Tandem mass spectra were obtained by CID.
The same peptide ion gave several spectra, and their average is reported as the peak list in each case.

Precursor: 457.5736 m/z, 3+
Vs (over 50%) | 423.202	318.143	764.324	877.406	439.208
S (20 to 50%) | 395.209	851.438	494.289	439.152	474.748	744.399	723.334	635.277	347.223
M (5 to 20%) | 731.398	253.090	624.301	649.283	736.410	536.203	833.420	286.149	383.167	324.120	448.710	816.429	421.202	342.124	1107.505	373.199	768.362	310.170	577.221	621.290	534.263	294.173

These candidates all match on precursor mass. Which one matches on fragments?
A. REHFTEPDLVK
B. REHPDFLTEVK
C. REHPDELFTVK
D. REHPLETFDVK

C - REHPDELFTVK.

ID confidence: 0.99
Fragment matches: y3 347.223; y4 494.289; y6 736.410; y7 851.438; y8(2+) 474.748; b2 286.149; b3 423.202; b5 635.277; b5(2+) 318.143; b6 764.324; b7 877.406; b7(2+) 439.208; y7-H2O 833.420; y9-H2O(2+) 534.263; b9-H2O 1107.505; a3 395.209; PDE internal 342.124